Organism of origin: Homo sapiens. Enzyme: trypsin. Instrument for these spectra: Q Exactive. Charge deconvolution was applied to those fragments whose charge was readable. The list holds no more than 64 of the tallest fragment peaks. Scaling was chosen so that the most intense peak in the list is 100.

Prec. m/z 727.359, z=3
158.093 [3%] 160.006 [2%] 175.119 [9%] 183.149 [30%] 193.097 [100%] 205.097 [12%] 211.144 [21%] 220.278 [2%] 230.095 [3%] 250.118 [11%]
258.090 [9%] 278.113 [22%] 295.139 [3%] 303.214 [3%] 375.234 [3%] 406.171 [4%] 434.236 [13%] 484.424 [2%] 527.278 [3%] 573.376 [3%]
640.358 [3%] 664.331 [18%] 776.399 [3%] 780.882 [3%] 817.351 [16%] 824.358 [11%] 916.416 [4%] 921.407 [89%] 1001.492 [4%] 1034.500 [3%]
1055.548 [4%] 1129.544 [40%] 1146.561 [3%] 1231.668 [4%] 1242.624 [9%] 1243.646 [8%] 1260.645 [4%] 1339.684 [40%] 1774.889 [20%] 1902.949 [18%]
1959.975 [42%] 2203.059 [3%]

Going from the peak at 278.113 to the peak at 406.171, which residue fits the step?
They sit 128.058 apart, and that matches glutamine (Q) (residue mass 128.059).

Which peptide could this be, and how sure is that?
[Carbamidomethyl]-YGQTIRPIC[Carbamidomethyl]LPC[Carbamidomethyl]TEGTTR (prob. 85%); or another sequence or form (prob. 15%)

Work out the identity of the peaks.
y1: 175.119
y4: 434.236
y6: 664.331
y7: 824.358
y8: 921.407
y9: 1034.500
y13^2+: 780.882
y15: 1774.889
y16: 1902.949
y17: 1959.975
b2: 278.113
b3: 406.171
b6: 776.399
b9: 1146.561
y1-NH3: 158.093
b9-NH3: 1129.544
b10-NH3: 1242.624
b11-NH3: 1339.684
a1: 193.097
a2: 250.118
PI-CO internal: 183.149
PI internal: 211.144
PC[Carbamidomethyl]-CO internal: 230.095
PC[Carbamidomethyl] internal: 258.090
RPIC[Carbamidomethyl] internal: 527.278

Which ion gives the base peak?
The identity of the m/z 193.097 peak is a1: the first residue (Y), charge 1+, minus CO.